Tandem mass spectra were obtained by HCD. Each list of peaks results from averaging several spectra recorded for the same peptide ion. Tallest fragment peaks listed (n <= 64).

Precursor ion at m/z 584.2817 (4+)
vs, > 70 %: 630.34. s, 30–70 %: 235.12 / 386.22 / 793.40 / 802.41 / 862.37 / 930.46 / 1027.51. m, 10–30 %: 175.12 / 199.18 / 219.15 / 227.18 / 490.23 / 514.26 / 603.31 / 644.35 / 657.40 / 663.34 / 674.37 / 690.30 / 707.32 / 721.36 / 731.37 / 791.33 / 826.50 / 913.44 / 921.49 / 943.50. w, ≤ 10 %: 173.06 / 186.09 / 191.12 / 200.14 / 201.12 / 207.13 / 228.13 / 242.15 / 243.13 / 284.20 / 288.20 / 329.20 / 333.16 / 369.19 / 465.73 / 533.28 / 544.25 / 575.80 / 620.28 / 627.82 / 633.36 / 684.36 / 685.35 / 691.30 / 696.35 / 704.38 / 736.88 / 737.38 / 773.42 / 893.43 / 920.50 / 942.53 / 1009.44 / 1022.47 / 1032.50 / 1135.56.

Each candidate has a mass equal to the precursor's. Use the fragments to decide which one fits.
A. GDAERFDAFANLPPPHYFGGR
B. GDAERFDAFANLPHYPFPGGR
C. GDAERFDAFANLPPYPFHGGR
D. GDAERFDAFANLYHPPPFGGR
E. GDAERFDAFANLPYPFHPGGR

Candidate B: GDAERFDAFANLPHYPFPGGR. Matching the b and y ions to the spectrum gives 13 for A, 17 for B, 13 for C, 13 for D and 14 for E.

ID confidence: very strong, 99%
Assigned peaks:
| m/z | ion |
|---|---|
| 630.34 | y6 |
| 235.12 | internal PH |
| 793.40 | y7 |
| 930.46 | y8 |
| 1027.51 | y9 |
| 386.22 | y4 |
| 862.37 | b8 |
| 791.33 | b7 |
| 514.26 | y9^2 |
| 663.34 | y12^2 |
| 175.12 | y1 |
| 913.44 | y8-17 |
| 721.36 | y19^3 |
| 1009.44 | b9 |
| 173.06 | b2 |
| 186.09 | internal AN |
| 228.13 | internal NL |
| 369.19 | y4-17 |
| 207.13 | internal PH-28 |
| 200.14 | internal NL-28 |
| 737.38 | y13^2 M+1 |
| 533.28 | y5 |
| 627.82 | y11^2 |
| 465.73 | y8^2 |
| 333.16 | internal FAN |
| 736.88 | y13^2 |